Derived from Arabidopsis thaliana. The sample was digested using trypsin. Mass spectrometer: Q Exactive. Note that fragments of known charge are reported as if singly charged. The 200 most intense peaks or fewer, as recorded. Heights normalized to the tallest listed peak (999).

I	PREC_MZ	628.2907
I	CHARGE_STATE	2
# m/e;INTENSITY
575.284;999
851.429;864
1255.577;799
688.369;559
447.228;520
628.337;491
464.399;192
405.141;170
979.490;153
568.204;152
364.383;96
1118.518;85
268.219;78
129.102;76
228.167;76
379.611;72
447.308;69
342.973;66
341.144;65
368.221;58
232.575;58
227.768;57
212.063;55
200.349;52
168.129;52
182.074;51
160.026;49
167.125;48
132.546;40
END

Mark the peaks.
447.228: y4
575.284: y5
688.369: y6
851.429: y7
979.490: y8
405.141: b3
568.204: b4
341.144: b3-CH4SO

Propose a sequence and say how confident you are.
M(ox)EQYIQGQSR - 99%

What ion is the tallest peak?
m/z: 575.284 | Ion: y5 | Description: the last 5 residues (QGQSR), charge 1+